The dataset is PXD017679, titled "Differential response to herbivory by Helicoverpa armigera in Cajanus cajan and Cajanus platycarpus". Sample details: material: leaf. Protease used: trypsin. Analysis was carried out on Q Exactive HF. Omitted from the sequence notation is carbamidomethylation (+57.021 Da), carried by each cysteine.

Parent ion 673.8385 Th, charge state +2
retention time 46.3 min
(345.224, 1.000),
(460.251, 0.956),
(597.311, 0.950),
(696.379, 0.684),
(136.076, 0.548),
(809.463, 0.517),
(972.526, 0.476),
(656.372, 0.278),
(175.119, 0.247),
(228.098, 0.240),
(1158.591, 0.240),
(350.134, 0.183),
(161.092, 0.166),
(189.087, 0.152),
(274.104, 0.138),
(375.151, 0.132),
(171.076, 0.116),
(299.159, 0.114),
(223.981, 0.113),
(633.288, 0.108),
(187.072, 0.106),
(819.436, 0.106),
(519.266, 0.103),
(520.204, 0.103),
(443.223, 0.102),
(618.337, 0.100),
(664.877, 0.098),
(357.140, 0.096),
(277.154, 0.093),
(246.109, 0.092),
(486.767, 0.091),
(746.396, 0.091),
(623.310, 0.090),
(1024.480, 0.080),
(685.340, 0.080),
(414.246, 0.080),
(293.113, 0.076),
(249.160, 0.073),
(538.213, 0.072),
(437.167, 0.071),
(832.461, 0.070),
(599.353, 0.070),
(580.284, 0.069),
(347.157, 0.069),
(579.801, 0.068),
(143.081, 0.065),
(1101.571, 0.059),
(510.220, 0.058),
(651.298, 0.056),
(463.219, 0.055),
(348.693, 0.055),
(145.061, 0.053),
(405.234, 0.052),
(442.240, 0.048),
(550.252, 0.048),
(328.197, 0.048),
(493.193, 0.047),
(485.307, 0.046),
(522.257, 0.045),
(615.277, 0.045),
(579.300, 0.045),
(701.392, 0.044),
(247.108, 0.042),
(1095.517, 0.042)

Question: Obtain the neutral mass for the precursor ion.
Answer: Computed: 1345.662 Da. Method: (m/z − 1.00728) × 2.

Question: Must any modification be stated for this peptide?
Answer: Yes. To be listed: deamidation on N9.

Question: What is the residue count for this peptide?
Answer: The peptide has 12 residues.

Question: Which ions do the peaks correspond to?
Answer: 175.119 y1 +R, 345.224 y3 +GI, 460.251 y4 +N[Deamidated], 597.311 y5 +H, 696.379 y6 +V, 348.693 y6 2+, 809.463 y7 +L, 405.234 y7 2+, 972.526 y8 +Y, 486.767 y8 2+, 1101.571 y9 +E, 1158.591 y10 +G, 579.801 y10 2+, 623.310 y11 2+ +S, 189.087 b2 +TS, 246.109 b3 +G, 375.151 b4 +E, 538.213 b5 +Y, 651.298 b6 +L, 328.197 y3-NH3, 442.240 y4-H2O, 443.223 y4-NH3, 580.284 y5-NH3, 171.076 b2-H2O, 228.098 b3-H2O, 357.140 b4-H2O, 520.204 b5-H2O, 633.288 b6-H2O, 161.092 a2, 347.157 a4, 510.220 a5, 145.061 int SG, 187.072 int GE, 249.160 int YL-CO, 274.104 int SGE, 277.154 int YL, 293.113 int EY, 350.134 int GEY, 437.167 int SGEY, 463.219 int GEYL, 136.076 imm. Y

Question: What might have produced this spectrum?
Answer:
1. TSGEYLVHN[Deamidated]GIR | very strong, 99%

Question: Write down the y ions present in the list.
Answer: y1, y3, y4, y5, y6, y7, y8, y9, y10 and y11.

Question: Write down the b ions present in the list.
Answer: b2, b3, b4, b5 and b6.

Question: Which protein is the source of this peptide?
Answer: 2,3-bisphosphoglycerate-independent phosphoglycerate mutase (KK1_036212, A0A151RIP9), residues 293 to 304.

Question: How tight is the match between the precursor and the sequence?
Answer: Error in ppm: -0.1 (calculated m/z 673.8386).